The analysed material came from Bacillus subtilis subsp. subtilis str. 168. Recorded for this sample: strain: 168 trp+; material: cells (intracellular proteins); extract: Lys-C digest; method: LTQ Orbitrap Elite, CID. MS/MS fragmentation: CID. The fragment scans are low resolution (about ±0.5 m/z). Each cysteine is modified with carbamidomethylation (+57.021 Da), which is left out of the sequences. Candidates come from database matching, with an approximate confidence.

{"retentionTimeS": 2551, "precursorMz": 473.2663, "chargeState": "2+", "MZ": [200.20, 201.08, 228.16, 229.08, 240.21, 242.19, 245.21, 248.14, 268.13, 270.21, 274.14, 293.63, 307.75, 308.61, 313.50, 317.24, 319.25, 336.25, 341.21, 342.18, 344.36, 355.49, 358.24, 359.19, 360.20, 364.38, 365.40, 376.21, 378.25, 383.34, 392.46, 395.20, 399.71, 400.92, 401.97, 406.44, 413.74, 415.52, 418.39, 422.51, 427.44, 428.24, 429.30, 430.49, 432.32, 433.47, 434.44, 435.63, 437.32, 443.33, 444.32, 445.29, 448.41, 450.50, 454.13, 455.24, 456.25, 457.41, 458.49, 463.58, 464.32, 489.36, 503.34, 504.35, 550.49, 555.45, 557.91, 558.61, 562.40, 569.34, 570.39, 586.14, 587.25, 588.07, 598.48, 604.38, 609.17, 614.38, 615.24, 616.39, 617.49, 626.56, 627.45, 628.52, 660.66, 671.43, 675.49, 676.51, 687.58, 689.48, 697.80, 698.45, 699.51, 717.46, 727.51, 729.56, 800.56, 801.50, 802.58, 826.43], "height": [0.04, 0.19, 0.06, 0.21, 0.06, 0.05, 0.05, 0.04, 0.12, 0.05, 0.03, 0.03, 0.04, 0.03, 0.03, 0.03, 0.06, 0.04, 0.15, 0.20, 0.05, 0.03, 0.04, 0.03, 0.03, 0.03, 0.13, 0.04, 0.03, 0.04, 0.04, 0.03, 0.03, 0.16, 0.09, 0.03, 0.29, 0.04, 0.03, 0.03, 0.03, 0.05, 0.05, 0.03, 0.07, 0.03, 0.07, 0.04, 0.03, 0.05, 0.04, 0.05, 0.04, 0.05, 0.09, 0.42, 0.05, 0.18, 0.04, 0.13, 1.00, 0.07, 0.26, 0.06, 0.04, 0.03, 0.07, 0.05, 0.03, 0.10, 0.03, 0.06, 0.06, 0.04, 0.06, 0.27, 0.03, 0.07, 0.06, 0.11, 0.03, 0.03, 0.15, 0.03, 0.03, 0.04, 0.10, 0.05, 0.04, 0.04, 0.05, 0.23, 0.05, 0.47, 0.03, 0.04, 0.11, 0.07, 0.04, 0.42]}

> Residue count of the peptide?
9 amino acid residues.

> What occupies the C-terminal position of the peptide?
Threonine, written T.

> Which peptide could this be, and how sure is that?
DLLDGIAKT 0.99

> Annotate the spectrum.
a2 at 201.08, b2 at 229.08, y2 at 248.14, y3 at 319.25, b3 at 342.18, b8(2+) at 413.74, y4 at 432.32, b4 at 457.41, b4 iso1 at 458.49, precursor-H2O(2+) at 464.32, y5 at 489.36, y6 at 604.38, b6 at 627.45, b6 iso1 at 628.52, b7 at 698.45, y7 at 717.46, b8 at 826.43

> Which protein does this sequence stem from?
ATP synthase subunit alpha (atpA, P37808), residues 470 to 478.